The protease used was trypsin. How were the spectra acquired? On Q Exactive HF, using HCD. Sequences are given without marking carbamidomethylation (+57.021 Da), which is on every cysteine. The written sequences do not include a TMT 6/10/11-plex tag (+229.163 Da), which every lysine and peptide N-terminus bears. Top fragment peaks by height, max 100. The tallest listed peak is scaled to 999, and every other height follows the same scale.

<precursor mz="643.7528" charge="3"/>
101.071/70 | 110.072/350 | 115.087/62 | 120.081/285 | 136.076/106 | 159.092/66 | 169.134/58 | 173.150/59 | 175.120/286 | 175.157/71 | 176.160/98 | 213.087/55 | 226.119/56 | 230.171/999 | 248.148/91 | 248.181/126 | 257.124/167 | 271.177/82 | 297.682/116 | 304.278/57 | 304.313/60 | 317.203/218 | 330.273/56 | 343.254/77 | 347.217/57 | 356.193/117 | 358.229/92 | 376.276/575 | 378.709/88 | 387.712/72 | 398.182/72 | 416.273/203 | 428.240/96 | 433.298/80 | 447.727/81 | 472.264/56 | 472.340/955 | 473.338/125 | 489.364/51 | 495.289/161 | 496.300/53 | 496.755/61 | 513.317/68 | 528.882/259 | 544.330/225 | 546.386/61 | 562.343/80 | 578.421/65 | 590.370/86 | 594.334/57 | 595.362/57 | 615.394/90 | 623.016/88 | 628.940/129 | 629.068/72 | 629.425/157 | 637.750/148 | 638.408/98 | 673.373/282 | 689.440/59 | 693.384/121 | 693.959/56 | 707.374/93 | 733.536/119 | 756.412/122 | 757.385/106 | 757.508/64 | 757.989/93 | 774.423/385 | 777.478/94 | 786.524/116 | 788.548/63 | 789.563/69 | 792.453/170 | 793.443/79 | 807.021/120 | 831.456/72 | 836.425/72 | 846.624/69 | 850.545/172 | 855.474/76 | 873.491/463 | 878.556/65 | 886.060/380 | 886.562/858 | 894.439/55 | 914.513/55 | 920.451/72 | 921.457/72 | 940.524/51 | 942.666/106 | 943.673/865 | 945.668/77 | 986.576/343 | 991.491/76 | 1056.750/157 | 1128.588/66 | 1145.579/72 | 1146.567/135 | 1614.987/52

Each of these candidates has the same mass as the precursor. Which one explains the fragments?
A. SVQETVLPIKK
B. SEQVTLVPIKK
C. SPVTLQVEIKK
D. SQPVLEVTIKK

(A)

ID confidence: secure, 99%
Matched peaks: y(1) = 376.276, y(2) = 733.536, y(3) = 846.624, y(4) = 943.673, y(4)++ = 472.340, y(5) = 1056.750, y(5)++ = 528.882, y(6)++ = 578.421, y(7)++ = 628.940, y(10)++ = 807.021, b(1) = 317.203, b(2) = 416.273, b(3) = 544.330, b(4) = 673.373, b(5) = 774.423, b(6) = 873.491, b(7) = 986.576, b(5)-H2O = 756.412, b(6)-H2O = 855.474, precursor-H2O+++ = 637.750, imm(Q) = 101.071, cleaved tag = 230.171
Another precursor seems to contribute: NYSVVFPHDEPLAGR, charge 3, m/z 644.01; its peaks: y(1) = 175.120, y(5) = 513.317, y(7) = 757.385, b(5) = 792.453, y(9) = 991.491